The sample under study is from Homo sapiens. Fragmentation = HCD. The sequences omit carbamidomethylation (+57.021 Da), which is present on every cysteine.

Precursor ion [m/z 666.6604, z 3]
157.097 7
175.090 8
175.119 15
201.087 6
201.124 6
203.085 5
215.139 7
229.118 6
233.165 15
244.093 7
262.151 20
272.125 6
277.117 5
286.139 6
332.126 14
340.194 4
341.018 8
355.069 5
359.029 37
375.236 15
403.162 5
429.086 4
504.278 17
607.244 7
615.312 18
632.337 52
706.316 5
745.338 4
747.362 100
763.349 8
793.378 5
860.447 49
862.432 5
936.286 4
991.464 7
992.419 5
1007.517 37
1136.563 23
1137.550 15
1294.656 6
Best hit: MAEAFGVGVEFIDQELSR (confidence 0.99)
Elemental formula: C88H136N22O29S
Mass error: +1.5 ppm
Bonds covered: 15 of 17
Protein match: 26S proteasome non-ATPase regulatory subunit 6 (PSMD6, Q15008)
Protein's organism: Homo sapiens
Order taken from the database: M1-A2, F5-G6
Marked peaks: y1 (175.119), y2 (262.151), y3 (375.236), y4 (504.278), y5 (632.337), y6 (747.362), y7 (860.447), y8 (1007.517), y9 (1136.563), b2 (203.085), b3 (332.126), b4 (403.162), b6 (607.244), b7 (706.316), b8 (763.349), b10 (991.464), y5-NH3 (615.312), b8-H2O (745.338), a2 (175.090), internal GV (157.097), internal AE (201.087), internal LS (201.124), internal VE (229.118), internal DQ (244.093), internal AEA (272.125), internal EF (277.117), internal GVE (286.139)